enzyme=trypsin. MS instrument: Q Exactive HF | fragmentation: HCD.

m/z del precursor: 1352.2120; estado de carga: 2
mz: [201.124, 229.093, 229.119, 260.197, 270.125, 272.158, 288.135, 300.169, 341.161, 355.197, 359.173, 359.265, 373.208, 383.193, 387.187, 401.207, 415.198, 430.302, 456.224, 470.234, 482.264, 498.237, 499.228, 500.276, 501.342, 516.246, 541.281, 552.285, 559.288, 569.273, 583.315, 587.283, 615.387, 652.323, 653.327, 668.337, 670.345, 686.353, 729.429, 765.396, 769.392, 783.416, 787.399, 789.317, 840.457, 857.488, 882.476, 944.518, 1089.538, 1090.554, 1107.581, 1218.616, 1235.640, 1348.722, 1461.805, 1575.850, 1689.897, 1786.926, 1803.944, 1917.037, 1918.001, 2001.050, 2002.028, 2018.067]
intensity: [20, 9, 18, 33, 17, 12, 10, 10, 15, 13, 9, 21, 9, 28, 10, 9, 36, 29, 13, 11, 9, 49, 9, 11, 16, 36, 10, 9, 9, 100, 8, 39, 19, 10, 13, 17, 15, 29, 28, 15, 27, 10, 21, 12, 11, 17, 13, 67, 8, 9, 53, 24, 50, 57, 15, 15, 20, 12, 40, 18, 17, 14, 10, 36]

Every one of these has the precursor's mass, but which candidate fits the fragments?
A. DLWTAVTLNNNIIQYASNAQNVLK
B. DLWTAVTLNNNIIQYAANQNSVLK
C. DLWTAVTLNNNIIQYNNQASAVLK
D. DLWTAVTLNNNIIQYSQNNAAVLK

Result: D, DLWTAVTLNNNIIQYSQNNAAVLK. Series b and y, matched ions: 19 for A, 18 for B, 19 for C and 23 for D.

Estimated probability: 0.99
Explained peaks: 569.273 = b5-H2O | 944.518 = y9 | 1348.722 = y12 | 1107.581 = y10 | 1235.640 = y11 | 498.237 = b4-H2O | 1803.944 = y16 | 587.283 = b5 | 516.246 = b4 | 415.198 = b3 | 2018.067 = y18 | 260.197 = y2 | 686.353 = b6 | 430.302 = y4 | 729.429 = y7 | 769.392 = b7-H2O | 1218.616 = y11-NH3 | 787.399 = b7 | 359.265 = y3 | 1689.897 = y15 | 201.124 = a2 | 615.387 = y6 | 229.119 = b2 | 1917.037 = y17 | 857.488 = y8 | 668.337 = b6-H2O | 270.125 = int(WT-H2O) | 501.342 = y5 | 1575.850 = y14 | 341.161 = int(WTA-H2O) | 1461.805 = y13 | 2001.050 = y18-NH3 | 882.476 = b8-H2O | 456.224 = int(LNNN) | 1786.926 = y16-NH3 | 840.457 = y8-NH3 | 288.135 = int(WT) | 300.169 = int(LW) | 1090.554 = y10-NH3 | 229.093 = int(NN) | 373.208 = int(TAVT) | 559.288 = a5 | 359.173 = int(WTA)